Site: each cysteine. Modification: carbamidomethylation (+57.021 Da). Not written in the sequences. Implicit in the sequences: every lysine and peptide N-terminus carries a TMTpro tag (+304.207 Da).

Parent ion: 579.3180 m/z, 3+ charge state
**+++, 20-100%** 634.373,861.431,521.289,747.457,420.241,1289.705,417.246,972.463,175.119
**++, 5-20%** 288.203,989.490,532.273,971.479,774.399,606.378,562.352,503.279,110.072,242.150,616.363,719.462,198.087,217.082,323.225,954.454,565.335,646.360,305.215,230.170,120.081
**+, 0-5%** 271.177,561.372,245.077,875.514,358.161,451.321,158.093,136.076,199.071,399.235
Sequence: N[Deamidated]TLLQSELDELR
Match probability: 99%
Modified residues: deamidation on N1; Formula: C68[13C]7H127N17[15N]2O27; Calculated monoisotopic mass: 1734.9324 Da; Bonds covered: 10 of 11; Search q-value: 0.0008; Protein match: Myosin heavy chain, cardiac muscle isoform isoform X3 (LOC103050634, A0A9F2QWV4); Position in protein: 1768-1779; Taxon: Python bivittatus; Neutral mass: 1734.932 Da; Stretches of unproven order: E7-L8
Annotated peaks: 634.373 b3; 861.431 y7; 521.289 b2; 747.457 b4; 420.241 b1; 417.246 y3; 972.463 y8-NH3; 175.119 y1; 288.203 y2; 989.490 y8; 532.273 y4; 971.479 y8-H2O; 774.399 y6; 606.378 a3; 503.279 b2-H2O; 242.150 int(LQ); 616.363 b3-H2O; 719.462 a4; 217.082 int(SE); 305.215 tag ion; 271.177 y2-NH3; 245.077 int(DE); 875.514 b5; 358.161 int(ELD); 158.093 y1-NH3; 199.071 int(SE-H2O); 399.235 y3-H2O

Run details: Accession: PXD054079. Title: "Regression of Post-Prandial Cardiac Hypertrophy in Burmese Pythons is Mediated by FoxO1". Origin (species): Python bivittatus. The digestion used trypsin. Measured on Q Exactive HF-X. Processing: isotope clusters collapsed and converted to charge 1; other peaks left as measured.